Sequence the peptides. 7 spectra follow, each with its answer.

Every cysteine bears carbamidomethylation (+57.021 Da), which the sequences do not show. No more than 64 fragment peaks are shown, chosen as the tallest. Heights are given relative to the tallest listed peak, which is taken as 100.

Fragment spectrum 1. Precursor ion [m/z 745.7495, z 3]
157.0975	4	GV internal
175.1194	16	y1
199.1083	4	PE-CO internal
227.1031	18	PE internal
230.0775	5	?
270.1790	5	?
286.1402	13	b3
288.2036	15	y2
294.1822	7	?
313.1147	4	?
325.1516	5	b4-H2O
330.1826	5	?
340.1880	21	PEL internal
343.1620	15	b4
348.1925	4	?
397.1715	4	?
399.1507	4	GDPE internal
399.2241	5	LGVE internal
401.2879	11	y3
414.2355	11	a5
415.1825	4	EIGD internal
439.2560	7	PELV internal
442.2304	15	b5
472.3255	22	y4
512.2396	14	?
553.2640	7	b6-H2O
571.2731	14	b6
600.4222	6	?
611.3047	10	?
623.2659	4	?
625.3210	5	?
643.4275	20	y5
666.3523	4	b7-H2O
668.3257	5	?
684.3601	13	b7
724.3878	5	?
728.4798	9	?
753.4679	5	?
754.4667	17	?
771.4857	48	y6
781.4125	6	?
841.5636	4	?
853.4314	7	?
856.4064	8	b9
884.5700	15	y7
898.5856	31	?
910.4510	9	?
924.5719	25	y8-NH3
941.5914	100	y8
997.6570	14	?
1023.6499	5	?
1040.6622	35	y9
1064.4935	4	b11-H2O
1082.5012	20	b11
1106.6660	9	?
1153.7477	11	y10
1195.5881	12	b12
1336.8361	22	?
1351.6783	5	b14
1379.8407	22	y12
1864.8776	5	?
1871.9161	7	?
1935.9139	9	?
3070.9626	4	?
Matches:
  GDLGVEIGDPELVGIQK[Carbamyl]ALIR (probable)
Formula: C98H167N27O32

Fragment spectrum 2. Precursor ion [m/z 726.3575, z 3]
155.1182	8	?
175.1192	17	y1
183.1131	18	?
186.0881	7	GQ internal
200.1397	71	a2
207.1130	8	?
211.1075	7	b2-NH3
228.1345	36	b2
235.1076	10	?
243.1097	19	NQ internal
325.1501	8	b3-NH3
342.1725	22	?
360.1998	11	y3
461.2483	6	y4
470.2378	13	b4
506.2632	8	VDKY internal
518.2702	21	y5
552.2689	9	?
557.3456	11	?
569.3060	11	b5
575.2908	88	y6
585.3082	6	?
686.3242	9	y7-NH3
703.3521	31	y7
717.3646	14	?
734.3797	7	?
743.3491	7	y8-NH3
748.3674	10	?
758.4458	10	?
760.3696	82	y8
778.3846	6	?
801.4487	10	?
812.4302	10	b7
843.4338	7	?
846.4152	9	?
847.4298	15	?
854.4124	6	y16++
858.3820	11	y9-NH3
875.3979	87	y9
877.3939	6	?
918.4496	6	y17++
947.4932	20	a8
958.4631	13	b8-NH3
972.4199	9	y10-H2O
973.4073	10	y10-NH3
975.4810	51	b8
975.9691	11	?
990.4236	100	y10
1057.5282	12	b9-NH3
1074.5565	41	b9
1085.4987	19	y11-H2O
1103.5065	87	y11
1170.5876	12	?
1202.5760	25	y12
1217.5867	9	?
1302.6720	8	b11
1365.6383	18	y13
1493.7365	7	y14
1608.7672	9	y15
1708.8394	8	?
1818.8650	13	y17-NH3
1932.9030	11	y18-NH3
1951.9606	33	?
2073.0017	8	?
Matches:
  NLNQVDKYVLDN[Deamidated]GQGGTGQR (secure)
Formula: C90H145N29O34

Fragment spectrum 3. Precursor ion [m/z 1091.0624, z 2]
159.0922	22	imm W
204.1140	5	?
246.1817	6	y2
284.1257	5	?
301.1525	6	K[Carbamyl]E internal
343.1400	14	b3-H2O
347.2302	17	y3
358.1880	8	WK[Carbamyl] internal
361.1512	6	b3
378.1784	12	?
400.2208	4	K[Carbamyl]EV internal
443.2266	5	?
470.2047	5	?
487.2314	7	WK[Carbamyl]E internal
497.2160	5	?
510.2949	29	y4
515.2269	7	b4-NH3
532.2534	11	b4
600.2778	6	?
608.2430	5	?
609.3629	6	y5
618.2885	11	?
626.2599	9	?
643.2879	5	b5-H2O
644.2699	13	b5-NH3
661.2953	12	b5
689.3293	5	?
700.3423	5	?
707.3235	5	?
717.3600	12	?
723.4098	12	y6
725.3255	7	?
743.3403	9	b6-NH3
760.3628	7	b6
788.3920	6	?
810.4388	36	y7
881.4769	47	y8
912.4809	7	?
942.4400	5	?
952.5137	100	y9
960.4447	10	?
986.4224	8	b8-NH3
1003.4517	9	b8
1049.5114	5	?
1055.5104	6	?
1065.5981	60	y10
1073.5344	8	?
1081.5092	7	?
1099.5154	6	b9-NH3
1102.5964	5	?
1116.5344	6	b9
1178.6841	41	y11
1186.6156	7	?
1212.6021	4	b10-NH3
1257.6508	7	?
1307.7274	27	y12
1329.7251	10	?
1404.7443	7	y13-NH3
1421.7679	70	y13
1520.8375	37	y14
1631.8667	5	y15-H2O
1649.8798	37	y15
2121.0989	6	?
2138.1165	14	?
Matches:
  SSWK[Carbamyl]EVNELIAASNVYTVK (probable)
Formula: C97H153N25O32

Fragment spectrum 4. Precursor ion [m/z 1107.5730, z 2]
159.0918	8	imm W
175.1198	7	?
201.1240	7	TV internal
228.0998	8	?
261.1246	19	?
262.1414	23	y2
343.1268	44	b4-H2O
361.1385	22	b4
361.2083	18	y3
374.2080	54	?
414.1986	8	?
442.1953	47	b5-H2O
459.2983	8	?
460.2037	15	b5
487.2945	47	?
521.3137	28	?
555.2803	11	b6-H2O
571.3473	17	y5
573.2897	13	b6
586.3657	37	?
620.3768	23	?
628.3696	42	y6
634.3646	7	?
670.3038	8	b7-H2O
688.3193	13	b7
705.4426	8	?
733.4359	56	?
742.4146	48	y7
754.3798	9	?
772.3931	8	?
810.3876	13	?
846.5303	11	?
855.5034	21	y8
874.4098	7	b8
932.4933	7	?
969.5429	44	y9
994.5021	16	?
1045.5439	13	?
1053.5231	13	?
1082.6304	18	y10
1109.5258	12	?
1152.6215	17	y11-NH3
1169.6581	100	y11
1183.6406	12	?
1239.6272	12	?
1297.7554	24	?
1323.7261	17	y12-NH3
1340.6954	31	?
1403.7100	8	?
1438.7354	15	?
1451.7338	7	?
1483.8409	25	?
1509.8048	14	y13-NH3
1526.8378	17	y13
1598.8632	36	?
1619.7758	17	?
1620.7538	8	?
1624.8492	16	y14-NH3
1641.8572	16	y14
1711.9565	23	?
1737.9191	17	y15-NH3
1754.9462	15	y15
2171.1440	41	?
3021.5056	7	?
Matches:
  DSGTVLDWK[Carbamyl]SLNLNGPIVDK (probable)
Formula: C97H156N26O33

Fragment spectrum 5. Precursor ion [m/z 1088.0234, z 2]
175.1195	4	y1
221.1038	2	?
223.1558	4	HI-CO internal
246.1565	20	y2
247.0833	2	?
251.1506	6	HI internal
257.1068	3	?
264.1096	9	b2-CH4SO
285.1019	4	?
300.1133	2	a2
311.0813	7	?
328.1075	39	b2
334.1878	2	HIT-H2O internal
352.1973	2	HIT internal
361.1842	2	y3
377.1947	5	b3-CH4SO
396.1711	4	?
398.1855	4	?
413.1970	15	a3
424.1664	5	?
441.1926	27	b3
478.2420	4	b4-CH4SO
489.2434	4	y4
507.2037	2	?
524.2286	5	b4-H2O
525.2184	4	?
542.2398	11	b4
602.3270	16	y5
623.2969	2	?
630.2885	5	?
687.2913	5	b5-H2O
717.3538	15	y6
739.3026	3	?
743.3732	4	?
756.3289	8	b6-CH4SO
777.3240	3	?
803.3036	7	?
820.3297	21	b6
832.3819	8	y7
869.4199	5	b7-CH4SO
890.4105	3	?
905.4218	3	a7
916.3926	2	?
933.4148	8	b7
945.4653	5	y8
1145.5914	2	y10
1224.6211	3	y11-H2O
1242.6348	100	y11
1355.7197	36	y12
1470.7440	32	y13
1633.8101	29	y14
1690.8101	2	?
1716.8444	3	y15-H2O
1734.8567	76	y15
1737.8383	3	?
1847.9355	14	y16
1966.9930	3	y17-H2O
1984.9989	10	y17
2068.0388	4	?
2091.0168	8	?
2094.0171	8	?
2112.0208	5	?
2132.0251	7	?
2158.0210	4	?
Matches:
  [Carbamyl]-M[Oxidation]HITYDLPVTIDDIQDAR (probable)
Formula: C93H147N25O33S

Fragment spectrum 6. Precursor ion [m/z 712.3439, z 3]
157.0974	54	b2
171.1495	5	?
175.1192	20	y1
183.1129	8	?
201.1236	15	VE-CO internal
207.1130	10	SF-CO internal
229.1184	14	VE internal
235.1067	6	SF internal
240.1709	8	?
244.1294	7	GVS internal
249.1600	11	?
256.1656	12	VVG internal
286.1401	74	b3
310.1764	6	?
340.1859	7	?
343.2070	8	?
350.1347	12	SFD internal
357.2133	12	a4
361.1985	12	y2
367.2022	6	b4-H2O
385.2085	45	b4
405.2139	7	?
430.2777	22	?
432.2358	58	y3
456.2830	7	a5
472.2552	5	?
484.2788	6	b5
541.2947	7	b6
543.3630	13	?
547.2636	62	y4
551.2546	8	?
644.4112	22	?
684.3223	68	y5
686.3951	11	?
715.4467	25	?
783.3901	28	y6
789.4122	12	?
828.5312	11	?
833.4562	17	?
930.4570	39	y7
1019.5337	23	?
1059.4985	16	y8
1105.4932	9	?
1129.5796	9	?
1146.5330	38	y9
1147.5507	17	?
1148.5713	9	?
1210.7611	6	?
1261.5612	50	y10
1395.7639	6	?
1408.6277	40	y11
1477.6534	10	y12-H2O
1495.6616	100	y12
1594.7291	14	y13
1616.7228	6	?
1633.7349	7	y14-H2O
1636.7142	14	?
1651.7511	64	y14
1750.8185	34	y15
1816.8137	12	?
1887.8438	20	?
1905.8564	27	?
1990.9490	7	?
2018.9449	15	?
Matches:
  GVEVVGVSFDSEFVHN[Deamidated]AWR (secure)
Formula: C97H139N25O30

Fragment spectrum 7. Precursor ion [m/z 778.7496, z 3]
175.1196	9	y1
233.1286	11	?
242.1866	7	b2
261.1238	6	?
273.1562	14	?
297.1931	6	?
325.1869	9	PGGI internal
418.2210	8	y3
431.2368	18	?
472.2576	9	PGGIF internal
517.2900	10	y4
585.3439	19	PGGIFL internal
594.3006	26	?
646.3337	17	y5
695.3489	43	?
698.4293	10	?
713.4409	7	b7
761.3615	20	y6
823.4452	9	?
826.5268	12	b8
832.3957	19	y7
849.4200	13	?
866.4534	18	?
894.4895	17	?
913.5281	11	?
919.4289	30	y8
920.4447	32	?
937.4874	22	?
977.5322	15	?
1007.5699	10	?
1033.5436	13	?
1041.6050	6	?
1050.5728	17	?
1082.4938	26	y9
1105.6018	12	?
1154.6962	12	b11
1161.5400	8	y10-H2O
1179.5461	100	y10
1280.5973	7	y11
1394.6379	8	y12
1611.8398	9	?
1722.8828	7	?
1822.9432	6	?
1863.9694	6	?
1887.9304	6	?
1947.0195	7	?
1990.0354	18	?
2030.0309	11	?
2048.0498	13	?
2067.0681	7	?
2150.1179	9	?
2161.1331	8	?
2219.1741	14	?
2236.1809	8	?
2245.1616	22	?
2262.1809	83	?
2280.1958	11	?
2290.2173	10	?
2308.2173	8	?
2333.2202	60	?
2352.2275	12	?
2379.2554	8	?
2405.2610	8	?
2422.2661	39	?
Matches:
  LKPGGIFLINTPYSADEVWGR at M+1 (secure)
Formula: C109H165N27O30

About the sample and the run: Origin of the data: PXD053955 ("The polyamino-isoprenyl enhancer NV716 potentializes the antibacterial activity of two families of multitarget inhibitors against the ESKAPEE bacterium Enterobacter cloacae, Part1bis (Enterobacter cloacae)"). Source organism: Enterobacter cloacae. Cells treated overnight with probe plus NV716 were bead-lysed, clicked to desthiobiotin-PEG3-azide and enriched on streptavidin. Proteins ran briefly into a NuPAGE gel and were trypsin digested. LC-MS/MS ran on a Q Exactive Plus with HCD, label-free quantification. Proteins were subjected to digestion with trypsin. Instrument for these spectra: Q Exactive Plus. These are deconvoluted peaks, so an ion of higher charge, the precursor included, can appear at its 1+ m/z.